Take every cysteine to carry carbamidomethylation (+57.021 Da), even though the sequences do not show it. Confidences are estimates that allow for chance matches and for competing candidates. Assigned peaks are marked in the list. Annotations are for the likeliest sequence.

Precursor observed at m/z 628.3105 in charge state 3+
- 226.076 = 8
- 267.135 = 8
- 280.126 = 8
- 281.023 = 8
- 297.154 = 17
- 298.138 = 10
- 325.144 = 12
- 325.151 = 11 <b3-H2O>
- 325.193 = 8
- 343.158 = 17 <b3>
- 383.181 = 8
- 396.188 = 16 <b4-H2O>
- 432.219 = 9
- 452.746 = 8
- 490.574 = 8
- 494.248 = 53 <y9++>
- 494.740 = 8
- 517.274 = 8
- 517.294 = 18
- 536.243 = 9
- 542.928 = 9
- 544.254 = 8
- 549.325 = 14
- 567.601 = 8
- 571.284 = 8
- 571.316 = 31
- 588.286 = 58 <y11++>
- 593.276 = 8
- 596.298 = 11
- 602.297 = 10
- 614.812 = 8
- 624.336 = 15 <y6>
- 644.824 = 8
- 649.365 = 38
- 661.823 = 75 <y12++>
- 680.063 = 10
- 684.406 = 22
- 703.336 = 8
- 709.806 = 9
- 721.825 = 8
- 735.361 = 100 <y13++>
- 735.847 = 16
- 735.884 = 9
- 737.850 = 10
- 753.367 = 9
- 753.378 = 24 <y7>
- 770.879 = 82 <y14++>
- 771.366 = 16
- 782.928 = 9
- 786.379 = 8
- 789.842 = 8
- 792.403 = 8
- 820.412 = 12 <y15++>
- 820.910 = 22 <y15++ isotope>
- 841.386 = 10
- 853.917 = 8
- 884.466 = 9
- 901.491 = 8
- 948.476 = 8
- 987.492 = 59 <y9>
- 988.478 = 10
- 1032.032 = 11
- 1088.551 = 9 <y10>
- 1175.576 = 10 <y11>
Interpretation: ENVAFFSTPHEAAYATK
Conf.: near certain, 99%
Modified residues: none | Theoretical neutral mass: 1881.8897 Da | Share of listed intensity explained: 52% | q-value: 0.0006 | From protein: Acetate--CoA ligase [ADP-forming] II subunit alpha (NEF87_005013, A0ABY6HYW5) | Residues: 429-445 | Taxon: Candidatus Lokiarchaeum | Measured neutral mass: 1881.910 Da

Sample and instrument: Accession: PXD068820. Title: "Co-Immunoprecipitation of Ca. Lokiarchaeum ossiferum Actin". This one is from Candidatus Lokiarchaeum ossiferum. Sample conditions: material: formaldehyde-crosslinked cell lysate; treatment: IgG beads (control); extract: immunoprecipitation, on-bead digest. Digestion of the proteins employed trypsin. Source instrument: timsTOF HT.